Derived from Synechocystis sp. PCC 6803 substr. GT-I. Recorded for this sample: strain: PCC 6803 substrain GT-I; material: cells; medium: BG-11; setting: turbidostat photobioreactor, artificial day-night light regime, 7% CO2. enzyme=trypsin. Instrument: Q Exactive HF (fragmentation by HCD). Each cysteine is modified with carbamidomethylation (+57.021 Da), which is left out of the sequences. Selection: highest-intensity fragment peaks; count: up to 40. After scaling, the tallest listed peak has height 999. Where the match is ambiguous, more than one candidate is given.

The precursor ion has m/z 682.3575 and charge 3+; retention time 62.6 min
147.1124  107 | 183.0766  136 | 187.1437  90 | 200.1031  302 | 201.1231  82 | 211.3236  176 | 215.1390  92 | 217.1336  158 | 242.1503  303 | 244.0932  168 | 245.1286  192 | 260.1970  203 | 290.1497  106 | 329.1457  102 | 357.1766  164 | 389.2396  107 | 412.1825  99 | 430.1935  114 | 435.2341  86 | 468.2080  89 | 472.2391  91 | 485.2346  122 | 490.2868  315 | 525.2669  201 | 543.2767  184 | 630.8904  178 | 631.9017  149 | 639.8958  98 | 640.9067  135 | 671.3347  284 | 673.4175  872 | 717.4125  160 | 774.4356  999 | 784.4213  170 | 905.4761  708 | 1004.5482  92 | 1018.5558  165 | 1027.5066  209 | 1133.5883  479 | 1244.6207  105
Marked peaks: 147.1124 = y1; 183.0766 = b2-NH3; 187.1437 = TL-CO internal; 200.1031 = b2; 215.1390 = TL internal; 242.1503 = LQ internal; 244.0932 = QD internal; 260.1970 = y2; 329.1457 = b3; 357.1766 = LQD internal; 389.2396 = y3; 412.1825 = b4-H2O; 430.1935 = b4; 472.2391 = QETL internal; 485.2346 = QLQD internal; 490.2868 = y4; 525.2669 = b5-H2O; 543.2767 = b5; 671.3347 = b6; 717.4125 = y6; 774.4356 = y7; 784.4213 = b7; 905.4761 = y8; 1018.5558 = y9; 1027.5066 = b9; 1133.5883 = y10; 1244.6207 = y11-NH3
Rank 1: AQETLQLQDLMGNITELK
Certainty: 0.99
Mods: none
Theoretical neutral mass: 2044.0511 Da
Bond coverage: 15 of 17
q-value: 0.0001
Stretches of unproven order: A1-Q2, N13-I14